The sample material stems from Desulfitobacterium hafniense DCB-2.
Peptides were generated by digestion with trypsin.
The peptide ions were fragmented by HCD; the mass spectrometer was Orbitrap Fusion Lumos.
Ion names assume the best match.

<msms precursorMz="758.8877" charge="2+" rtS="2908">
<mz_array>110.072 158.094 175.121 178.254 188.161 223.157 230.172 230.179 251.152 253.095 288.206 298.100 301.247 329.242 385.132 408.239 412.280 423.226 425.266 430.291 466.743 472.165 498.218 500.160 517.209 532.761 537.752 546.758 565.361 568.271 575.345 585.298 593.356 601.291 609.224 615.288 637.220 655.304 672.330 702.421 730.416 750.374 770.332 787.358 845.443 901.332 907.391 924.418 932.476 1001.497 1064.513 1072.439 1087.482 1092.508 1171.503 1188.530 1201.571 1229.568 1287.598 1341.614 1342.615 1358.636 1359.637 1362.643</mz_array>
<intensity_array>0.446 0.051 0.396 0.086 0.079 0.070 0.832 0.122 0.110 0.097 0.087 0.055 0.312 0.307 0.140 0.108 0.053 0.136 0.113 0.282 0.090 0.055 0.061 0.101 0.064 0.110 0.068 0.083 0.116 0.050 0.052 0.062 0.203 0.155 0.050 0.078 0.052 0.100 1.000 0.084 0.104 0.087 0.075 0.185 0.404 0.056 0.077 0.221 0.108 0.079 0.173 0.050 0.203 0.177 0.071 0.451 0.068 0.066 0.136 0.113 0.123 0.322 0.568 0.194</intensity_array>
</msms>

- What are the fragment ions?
  175.121 y1, 288.206 y2, 425.266 y3, 585.298 y4, 672.330 y5, 787.358 y6, 924.418 y7, 1087.482 y8, 1188.530 y9, 329.242 b1, 430.291 b2, 593.356 b3, 730.416 b4, 845.443 b5, 423.226 b5++, 932.476 b6, 466.743 b6++, 1092.508 b7, 546.758 b7++, 1229.568 b8, 615.288 b8++, 158.094 y1-NH3, 408.239 y3-NH3, 568.271 y4-NH3, 655.304 y5-NH3, 770.332 y6-NH3, 907.391 y7-NH3, 1171.503 y9-NH3, 412.280 b2-H2O, 575.345 b3-H2O, 537.752 b7-H2O++, 301.247 a1, 565.361 a3, 702.421 a4, 1064.513 a7, 1201.571 a8, 750.374 prec-NH3++, 223.157 HL-CO internal, 251.152 HL internal, 253.095 HD internal, 298.100 C[Carbamidomethyl]H internal, 385.132 SC[Carbamidomethyl]H internal, 498.218 SC[Carbamidomethyl]HL internal, 500.160 HDSC[Carbamidomethyl] internal, 517.209 TYHD internal, 110.072 imm. H, 230.172 intact tag

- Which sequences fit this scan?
  [TMT6plex]-VTYHDSC[Carbamidomethyl]HLR
Assignment confidence: confident